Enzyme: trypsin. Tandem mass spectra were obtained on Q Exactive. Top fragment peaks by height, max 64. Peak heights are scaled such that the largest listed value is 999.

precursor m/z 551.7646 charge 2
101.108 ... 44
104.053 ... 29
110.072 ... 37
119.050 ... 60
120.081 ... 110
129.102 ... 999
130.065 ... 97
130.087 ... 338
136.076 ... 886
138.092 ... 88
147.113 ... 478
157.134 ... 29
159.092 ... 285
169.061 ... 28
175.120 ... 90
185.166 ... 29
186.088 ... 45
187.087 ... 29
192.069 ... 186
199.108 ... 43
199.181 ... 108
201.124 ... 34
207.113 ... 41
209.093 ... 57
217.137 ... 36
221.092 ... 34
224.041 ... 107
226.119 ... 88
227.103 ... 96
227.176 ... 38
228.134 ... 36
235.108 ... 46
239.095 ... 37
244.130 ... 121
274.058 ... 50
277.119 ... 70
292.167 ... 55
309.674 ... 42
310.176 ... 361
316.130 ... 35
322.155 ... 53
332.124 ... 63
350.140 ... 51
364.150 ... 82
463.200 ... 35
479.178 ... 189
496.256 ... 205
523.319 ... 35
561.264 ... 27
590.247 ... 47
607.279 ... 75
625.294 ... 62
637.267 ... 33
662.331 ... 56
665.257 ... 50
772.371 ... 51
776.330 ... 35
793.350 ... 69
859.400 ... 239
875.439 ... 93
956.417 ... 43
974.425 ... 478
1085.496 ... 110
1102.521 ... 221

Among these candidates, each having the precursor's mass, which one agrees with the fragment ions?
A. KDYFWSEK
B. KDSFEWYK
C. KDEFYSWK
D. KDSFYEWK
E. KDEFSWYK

Final answer: B, KDSFEWYK.

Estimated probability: 0.99
Peak labels:
a1	101.108
Imm-F	120.081
y1-H2O	129.102
y1-NH3	130.087
Imm-Y	136.076
y1	147.113
Imm-W	159.092
SF-CO internal	207.113
b2-H2O	226.119
b2-NH3	227.103
SF internal	235.108
b2	244.130
FE internal	277.119
y2-H2O	292.167
y2	310.176
EW internal	316.130
SFE internal	364.150
FEW internal	463.200
DSFE internal	479.178
y3	496.256
b5-NH3	590.247
b5	607.279
y4	625.294
y5	772.371
b6-NH3	776.330
b6	793.350
y6	859.400
b7	956.417
y7	974.425
p	1102.521